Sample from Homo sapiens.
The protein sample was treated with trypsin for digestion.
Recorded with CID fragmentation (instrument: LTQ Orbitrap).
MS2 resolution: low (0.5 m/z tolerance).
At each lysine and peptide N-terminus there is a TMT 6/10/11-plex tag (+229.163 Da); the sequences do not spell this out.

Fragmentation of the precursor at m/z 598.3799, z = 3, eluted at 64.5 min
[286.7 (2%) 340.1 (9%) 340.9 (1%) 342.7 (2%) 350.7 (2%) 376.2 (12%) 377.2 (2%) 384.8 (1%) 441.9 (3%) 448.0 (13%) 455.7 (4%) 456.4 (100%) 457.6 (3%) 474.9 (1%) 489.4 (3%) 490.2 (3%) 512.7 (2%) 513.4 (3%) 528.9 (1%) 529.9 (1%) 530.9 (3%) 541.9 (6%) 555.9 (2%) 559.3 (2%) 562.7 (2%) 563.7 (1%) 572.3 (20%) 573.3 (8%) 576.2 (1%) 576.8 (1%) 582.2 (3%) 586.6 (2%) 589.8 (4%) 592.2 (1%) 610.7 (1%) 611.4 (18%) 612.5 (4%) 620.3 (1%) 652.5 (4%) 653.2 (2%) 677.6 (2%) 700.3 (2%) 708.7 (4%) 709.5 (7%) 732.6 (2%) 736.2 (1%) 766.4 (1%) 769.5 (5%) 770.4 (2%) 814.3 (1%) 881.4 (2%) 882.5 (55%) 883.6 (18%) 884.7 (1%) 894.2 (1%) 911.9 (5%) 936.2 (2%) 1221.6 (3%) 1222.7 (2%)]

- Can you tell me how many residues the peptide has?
  The peptide has 12 residues.

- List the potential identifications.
  VIVEVLPNQPVK
Probability: 0.99

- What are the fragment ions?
  376.2 y1, 572.3 y3, 286.7 y3 2+, 700.3 y4, 456.4 y6 2+, 769.5 b5, 882.5 b6, 441.9 b6 2+, 490.2 b7 2+, 1221.6 b9, 611.4 b9 2+, 709.5 b11 2+, 448.0 y6-NH3 2+, 652.5 b4-H2O, 377.2 y1 isotope, 573.3 y3 isotope, 770.4 b5 isotope, 883.6 b6 isotope, 1222.7 b9 isotope